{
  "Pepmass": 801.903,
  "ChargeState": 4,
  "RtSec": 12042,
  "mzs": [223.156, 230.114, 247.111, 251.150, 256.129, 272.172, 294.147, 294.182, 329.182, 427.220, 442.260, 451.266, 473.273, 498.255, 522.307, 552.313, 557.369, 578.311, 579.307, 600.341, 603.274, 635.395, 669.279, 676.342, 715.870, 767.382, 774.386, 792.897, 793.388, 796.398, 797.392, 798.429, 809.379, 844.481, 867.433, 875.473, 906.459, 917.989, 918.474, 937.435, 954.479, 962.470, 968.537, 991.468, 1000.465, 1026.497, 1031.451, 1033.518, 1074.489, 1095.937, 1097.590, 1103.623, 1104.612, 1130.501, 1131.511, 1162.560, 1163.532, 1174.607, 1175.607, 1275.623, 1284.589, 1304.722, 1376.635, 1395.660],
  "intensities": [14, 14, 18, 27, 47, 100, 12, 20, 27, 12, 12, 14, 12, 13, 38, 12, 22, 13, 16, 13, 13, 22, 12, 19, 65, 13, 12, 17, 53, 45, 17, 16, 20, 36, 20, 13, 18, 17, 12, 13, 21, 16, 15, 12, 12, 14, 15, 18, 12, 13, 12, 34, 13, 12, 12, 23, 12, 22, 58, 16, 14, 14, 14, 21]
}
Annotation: 451.27 (y3), 522.31 (y4), 635.40 (y5), 796.40 (y6), 797.39 (precursor-H2O^4), 867.43 (y7), 937.44 (y8-NH3), 954.48 (y8), 991.47 (y17-H2O^2), 1000.47 (y17^2)
Interpretation: NSKPVHTTILNPHIHLM(ox)GDESAC(cm)IAYIR (fairly high)
Elemental formula: C139H222N40O43S2
Calculated monoisotopic mass: 3203.5856 Da
Intensity explained: 16%
Cleavages seen: 7 of 27
Neutral mass: 3203.583 Da

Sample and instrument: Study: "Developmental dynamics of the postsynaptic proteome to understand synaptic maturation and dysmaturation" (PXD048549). Species listed for the study: Callithrix jacchus and Mus musculus. Recorded for this sample: health: normal; time: adult; extract: postsynaptic density fraction. Digested with trypsin. Instrument: Q Exactive HF-X, HCD.